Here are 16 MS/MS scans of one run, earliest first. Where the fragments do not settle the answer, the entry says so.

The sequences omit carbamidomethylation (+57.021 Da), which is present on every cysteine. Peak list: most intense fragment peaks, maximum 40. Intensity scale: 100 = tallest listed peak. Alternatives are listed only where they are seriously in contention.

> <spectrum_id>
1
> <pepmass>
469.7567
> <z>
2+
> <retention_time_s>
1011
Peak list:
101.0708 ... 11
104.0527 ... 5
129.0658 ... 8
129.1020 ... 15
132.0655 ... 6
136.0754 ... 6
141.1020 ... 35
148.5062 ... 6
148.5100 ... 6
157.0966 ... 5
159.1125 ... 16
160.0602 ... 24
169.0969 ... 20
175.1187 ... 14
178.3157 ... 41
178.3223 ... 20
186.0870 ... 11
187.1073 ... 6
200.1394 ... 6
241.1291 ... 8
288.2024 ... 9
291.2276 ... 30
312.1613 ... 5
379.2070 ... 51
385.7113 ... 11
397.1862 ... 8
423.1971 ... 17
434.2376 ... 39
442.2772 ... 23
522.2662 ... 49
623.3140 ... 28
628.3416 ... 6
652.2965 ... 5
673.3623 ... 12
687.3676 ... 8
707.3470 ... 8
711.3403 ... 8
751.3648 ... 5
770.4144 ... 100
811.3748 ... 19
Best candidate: APPNAAEIR (tentative); alternatively APPNAAELR (tentative)
Mass alone cannot separate the I and L versions.
Neutral mass: 937.499 Da
Explained peaks (first sequence):
m/z 141.1020: a2
m/z 169.0969: b2
m/z 175.1187: y1
m/z 186.0870: int(NA)
m/z 288.2024: y2
m/z 385.7113: y7++
m/z 434.2376: y8++
m/z 522.2662: b6
m/z 673.3623: y6
m/z 770.4144: y7

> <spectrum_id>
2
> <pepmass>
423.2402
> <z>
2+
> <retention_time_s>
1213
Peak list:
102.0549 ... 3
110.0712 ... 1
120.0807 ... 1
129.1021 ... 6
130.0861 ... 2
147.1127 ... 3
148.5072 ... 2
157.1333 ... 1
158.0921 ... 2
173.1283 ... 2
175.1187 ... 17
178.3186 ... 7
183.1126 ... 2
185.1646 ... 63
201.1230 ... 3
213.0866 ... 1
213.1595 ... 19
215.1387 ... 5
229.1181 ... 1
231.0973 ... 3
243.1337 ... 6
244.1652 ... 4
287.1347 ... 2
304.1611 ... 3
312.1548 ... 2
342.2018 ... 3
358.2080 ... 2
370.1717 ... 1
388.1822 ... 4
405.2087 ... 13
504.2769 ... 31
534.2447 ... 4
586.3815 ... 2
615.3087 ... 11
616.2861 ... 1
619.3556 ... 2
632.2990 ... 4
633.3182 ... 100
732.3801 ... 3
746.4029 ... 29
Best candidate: VLEVTER (tentative); alternatively VIEVTER (tentative)
Mass alone cannot separate the I and L versions.
Neutral mass: 844.466 Da
Explained peaks (first sequence):
m/z 102.0549: Imm-E
m/z 158.0921: y1-NH3
m/z 173.1283: int(VT-CO)
m/z 175.1187: y1
m/z 183.1126: int(VT-H2O)
m/z 185.1646: a2
m/z 201.1230: int(VT)
m/z 213.0866: int(TE-H2O)
m/z 213.1595: b2
m/z 215.1387: int(LE-CO)
m/z 229.1181: int(EV)
m/z 231.0973: int(TE)
m/z 243.1337: int(LE)
m/z 287.1347: y2-NH3
m/z 304.1611: y2
m/z 342.2018: b3
m/z 388.1822: y3-NH3
m/z 405.2087: y3
m/z 504.2769: y4
m/z 615.3087: y5-H2O
m/z 633.3182: y5
m/z 746.4029: y6

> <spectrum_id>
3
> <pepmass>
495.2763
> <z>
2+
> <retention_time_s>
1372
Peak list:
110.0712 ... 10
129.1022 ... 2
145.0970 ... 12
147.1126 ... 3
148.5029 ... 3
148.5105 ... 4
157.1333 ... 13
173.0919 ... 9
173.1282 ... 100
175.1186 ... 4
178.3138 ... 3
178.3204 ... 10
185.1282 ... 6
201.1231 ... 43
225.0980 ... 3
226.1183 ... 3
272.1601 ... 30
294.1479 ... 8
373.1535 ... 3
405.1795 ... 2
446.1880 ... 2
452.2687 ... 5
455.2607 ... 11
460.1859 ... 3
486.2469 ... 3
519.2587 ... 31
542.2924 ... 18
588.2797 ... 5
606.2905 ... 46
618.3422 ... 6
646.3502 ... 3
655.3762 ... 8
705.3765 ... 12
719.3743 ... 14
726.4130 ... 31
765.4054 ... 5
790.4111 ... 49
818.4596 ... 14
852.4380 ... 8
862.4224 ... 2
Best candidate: unknown
Neutral mass: 988.538 Da

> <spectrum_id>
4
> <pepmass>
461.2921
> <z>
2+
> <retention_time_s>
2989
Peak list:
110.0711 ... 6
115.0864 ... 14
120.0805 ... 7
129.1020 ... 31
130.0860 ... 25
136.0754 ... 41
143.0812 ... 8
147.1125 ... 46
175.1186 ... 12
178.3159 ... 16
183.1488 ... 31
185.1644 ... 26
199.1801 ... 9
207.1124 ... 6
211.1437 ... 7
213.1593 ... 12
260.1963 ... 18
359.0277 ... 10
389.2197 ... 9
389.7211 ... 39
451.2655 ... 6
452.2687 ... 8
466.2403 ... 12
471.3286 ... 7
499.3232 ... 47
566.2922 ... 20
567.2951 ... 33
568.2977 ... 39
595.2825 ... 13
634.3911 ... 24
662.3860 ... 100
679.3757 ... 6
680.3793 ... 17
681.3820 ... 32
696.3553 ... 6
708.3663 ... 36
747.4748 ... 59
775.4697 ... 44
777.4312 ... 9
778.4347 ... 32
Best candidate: TKVVAYIK (speculative)
Neutral mass: 920.570 Da
Explained peaks:
m/z 129.1020: y1-H2O
m/z 130.0860: y1-NH3
m/z 136.0754: Imm-Y
m/z 147.1125: y1
m/z 260.1963: y2
m/z 471.3286: a5
m/z 499.3232: b5
m/z 634.3911: a6
m/z 662.3860: b6
m/z 747.4748: a7
m/z 775.4697: b7

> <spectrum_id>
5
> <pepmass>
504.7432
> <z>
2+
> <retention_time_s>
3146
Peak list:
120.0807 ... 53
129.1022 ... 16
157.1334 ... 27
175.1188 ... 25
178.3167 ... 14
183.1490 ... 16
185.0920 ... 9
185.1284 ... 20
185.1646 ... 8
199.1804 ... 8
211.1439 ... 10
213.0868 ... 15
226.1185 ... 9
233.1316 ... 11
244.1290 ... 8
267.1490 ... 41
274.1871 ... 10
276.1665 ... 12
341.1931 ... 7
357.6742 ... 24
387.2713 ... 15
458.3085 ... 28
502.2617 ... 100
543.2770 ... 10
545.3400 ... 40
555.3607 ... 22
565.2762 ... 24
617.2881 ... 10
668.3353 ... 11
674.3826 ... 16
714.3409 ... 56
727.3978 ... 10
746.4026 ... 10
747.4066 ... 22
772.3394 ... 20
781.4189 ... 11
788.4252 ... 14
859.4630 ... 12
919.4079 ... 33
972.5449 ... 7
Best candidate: FFPDPETR (good)
Chemical formula: C47H65N11O14
Precursor error: +0.6 ppm
Neutral mass: 1007.472 Da
Explained peaks:
m/z 120.0807: Imm-F
m/z 175.1188: y1
m/z 267.1490: a2
m/z 276.1665: y2
m/z 357.6742: y6++
m/z 502.2617: y4
m/z 617.2881: y5
m/z 714.3409: y6

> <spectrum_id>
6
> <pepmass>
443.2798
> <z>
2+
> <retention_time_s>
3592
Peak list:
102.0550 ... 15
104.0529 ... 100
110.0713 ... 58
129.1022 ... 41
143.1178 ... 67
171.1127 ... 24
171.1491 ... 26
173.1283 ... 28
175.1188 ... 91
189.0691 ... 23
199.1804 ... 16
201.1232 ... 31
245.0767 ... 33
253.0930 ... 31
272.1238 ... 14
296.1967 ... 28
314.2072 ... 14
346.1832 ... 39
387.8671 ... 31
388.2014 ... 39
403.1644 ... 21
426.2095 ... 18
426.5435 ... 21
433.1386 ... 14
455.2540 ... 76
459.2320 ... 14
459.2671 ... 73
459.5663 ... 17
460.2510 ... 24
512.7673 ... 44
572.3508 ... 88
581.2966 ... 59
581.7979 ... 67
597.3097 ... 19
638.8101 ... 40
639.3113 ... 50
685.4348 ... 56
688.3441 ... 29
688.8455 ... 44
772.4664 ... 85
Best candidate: ISILLGNR (firm)
Chemical formula: C39H72N12O11
Precursor error: +0.8 ppm
Neutral mass: 884.545 Da
Explained peaks:
m/z 173.1283: a2
m/z 175.1188: y1
m/z 201.1232: b2
m/z 296.1967: b3-H2O
m/z 314.2072: b3
m/z 346.1832: y3
m/z 459.2671: y4
m/z 572.3508: y5
m/z 685.4348: y6
m/z 772.4664: y7

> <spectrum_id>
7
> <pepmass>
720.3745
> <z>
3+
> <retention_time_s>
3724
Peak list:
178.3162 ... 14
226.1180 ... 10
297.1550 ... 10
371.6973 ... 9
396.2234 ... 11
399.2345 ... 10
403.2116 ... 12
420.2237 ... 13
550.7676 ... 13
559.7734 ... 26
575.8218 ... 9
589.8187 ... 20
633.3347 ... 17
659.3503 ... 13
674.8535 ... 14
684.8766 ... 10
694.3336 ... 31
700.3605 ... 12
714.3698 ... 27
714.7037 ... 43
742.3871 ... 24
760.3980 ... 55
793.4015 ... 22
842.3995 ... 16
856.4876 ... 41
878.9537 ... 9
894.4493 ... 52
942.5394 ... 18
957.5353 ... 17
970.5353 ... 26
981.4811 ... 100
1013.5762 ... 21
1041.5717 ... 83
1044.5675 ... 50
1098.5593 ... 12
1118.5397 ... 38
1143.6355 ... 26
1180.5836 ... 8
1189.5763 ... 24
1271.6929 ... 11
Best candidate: no reliable match
Neutral mass: 2158.102 Da

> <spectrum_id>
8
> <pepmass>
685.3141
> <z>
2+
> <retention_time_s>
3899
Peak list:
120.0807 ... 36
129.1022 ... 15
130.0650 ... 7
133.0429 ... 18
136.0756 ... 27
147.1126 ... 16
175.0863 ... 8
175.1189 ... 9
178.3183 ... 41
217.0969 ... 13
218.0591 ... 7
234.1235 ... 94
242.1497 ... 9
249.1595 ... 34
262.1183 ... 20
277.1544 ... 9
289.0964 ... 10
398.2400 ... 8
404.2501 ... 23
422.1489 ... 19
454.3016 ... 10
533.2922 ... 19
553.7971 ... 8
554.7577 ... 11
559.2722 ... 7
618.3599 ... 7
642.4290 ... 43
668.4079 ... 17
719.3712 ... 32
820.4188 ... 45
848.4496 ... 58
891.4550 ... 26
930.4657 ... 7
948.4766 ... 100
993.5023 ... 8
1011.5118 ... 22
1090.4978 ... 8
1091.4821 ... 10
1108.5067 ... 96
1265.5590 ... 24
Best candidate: NFCGATWEGSIK (firm)
Chemical formula: C60H88N16O19S
Precursor error: +0.3 ppm
Neutral mass: 1368.614 Da
Explained peaks:
m/z 120.0807: Imm-F
m/z 129.1022: y1-H2O
m/z 133.0429: Imm-C(cam)
m/z 147.1126: y1
m/z 218.0591: int(CG)
m/z 234.1235: a2
m/z 262.1183: b2
m/z 289.0964: int(CGA)
m/z 404.2501: y4
m/z 422.1489: b3
m/z 533.2922: y5
m/z 554.7577: y10++
m/z 719.3712: y6
m/z 820.4188: y7
m/z 891.4550: y8
m/z 930.4657: y9-H2O
m/z 948.4766: y9
m/z 1090.4978: y10-H2O
m/z 1091.4821: y10-NH3
m/z 1108.5067: y10

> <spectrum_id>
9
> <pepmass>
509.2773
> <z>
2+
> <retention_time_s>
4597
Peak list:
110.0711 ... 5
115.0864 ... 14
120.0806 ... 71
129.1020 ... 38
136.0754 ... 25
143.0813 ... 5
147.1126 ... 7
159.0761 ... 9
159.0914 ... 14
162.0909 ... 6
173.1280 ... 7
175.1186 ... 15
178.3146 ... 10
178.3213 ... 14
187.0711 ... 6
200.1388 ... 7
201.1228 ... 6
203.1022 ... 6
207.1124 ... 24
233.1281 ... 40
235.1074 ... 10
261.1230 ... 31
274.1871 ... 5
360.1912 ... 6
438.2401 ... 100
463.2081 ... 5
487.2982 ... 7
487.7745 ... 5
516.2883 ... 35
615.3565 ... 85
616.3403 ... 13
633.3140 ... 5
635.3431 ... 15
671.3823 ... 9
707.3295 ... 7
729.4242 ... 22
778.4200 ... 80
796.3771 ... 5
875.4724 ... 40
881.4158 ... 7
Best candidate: unassigned
Neutral mass: 1016.540 Da

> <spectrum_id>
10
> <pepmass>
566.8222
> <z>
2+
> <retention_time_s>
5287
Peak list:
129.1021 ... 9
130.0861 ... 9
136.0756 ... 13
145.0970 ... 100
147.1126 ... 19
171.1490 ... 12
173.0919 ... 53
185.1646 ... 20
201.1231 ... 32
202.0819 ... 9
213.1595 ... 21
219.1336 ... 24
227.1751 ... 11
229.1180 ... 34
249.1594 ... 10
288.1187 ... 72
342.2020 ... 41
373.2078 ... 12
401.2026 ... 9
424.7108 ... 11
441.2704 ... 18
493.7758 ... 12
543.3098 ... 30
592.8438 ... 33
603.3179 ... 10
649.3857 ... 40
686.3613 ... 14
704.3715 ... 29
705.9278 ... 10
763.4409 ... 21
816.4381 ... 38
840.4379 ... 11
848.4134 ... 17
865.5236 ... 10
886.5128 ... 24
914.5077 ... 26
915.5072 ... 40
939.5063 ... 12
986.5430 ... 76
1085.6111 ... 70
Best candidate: VRFEATPISL (fair)
Neutral mass: 1131.630 Da
Explained peaks:
m/z 201.1231: y2-H2O
m/z 219.1336: y2
m/z 603.3179: b5
m/z 686.3613: b6-H2O
m/z 704.3715: b6
m/z 886.5128: a8
m/z 914.5077: b8

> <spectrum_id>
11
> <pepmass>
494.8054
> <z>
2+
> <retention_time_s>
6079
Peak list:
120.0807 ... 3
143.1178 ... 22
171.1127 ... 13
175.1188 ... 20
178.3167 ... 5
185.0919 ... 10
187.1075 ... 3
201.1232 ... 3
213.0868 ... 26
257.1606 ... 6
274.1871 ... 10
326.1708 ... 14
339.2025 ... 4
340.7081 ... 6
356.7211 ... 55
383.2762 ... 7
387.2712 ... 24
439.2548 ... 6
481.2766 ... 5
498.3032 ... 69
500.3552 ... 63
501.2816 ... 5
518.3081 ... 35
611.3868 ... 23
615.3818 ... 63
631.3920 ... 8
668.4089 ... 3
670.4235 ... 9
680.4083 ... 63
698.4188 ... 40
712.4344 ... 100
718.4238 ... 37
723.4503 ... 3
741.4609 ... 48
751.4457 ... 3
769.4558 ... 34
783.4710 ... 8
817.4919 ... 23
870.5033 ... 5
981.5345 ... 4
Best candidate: not identified
Neutral mass: 987.596 Da
A peptide near this m/z would explain some peaks: RLLDLSAPDIIVR, charge 3, m/z 494.30; its peaks: y1 175.1188, y2 274.1871, b3 383.2762, y3 387.2712, b4 498.3032, y4 500.3552, b5 611.3868, y5 615.3818, b6 698.4188, y6 712.4344, b7 769.4558, y7 783.4710, y8 870.5033, b9 981.5345

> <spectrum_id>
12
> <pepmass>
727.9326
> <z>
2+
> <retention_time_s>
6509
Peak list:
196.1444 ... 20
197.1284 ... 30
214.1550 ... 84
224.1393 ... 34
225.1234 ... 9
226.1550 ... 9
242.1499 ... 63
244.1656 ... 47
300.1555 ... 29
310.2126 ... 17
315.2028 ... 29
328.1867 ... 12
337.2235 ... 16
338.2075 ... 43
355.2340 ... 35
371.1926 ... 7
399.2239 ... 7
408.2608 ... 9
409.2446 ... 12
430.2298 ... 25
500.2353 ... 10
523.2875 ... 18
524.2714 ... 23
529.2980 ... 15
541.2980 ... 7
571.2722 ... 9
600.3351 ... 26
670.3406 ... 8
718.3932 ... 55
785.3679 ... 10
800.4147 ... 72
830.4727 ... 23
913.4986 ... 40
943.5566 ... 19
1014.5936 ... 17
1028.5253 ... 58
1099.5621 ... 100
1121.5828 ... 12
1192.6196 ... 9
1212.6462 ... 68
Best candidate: LDVLAITPSTAVVR (fair)
Neutral mass: 1453.851 Da
Explained peaks:
m/z 328.1867: b3
m/z 830.4727: y8
m/z 943.5566: y9
m/z 1014.5936: y10

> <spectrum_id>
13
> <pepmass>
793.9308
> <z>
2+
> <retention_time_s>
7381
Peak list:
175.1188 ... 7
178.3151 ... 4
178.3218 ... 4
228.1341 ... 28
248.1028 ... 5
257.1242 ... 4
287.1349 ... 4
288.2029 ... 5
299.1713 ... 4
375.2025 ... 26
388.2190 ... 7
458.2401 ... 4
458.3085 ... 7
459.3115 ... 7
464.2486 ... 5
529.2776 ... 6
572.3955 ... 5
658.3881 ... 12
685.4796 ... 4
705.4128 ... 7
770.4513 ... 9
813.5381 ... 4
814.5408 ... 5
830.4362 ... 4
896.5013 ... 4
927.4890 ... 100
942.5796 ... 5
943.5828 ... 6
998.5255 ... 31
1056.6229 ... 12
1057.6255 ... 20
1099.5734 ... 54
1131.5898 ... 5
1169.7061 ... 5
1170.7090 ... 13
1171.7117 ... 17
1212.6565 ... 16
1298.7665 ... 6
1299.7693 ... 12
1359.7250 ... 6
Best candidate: TARLEENLATLAER (tentative)
Neutral mass: 1585.847 Da
Explained peaks:
m/z 175.1188: y1
m/z 228.1341: int(NL)
m/z 287.1349: y2-NH3
m/z 299.1713: int(NLA)
m/z 375.2025: y3
m/z 464.2486: b8++
m/z 927.4890: b8
m/z 998.5255: b9
m/z 1099.5734: b10
m/z 1212.6565: b11

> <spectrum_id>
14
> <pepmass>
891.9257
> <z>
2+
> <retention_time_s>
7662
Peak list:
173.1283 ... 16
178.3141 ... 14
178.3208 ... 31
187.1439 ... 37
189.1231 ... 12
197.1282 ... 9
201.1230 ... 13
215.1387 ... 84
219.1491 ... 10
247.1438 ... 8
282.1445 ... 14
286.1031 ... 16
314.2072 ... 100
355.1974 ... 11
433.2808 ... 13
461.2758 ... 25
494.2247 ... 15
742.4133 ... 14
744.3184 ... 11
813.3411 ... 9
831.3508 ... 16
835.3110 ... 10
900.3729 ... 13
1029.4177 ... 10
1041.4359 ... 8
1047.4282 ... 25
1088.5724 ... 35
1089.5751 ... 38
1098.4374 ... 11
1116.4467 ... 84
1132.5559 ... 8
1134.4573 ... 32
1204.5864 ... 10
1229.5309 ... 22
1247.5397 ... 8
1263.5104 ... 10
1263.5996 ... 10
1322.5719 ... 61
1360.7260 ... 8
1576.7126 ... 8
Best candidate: unassigned
Neutral mass: 1781.837 Da

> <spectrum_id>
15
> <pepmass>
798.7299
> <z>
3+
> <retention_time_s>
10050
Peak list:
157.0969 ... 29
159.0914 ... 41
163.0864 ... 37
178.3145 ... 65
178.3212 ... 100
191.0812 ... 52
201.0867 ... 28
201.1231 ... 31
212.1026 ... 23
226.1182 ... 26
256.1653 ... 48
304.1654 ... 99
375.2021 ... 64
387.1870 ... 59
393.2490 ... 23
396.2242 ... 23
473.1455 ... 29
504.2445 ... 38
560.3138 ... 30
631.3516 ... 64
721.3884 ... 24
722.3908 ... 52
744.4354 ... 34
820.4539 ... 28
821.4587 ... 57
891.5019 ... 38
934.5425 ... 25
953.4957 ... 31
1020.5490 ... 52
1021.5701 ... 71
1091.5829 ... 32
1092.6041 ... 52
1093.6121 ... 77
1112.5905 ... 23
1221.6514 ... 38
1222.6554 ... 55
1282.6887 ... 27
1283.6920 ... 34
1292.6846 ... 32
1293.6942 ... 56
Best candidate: EGADLGSMPVAQFAEFLAQAVSR (good)
Chemical formula: C105H164N28O34S
Precursor error: -0.3 ppm
Neutral mass: 2393.168 Da
Explained peaks:
m/z 560.3138: y5
m/z 631.3516: y6
m/z 744.4354: y7
m/z 891.5019: y8
m/z 1020.5490: y9
m/z 1091.5829: y10

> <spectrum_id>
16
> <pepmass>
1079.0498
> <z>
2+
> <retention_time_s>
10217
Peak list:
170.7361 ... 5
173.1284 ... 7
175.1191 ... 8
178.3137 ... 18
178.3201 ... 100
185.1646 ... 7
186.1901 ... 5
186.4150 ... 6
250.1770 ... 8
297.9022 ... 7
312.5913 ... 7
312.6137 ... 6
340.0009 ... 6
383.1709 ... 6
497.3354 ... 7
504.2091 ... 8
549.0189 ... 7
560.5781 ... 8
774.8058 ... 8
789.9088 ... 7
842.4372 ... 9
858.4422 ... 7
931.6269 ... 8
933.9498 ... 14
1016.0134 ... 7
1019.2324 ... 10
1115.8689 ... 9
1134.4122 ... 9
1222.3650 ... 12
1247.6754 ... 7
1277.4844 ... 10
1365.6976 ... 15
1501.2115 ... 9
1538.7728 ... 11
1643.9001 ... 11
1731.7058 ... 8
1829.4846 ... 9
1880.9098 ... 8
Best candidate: no peptide assigned
Neutral mass: 2156.085 Da

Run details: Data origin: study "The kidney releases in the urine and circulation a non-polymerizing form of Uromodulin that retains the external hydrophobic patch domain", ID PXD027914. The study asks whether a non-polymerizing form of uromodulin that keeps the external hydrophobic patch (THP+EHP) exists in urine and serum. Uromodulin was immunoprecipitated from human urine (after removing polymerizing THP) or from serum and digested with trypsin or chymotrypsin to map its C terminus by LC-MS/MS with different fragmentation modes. Sample details: organism: Homo sapiens; method: Orbitrap Fusion Lumos, trypsin digest, EThcD. Digested with trypsin. These are HCD spectra.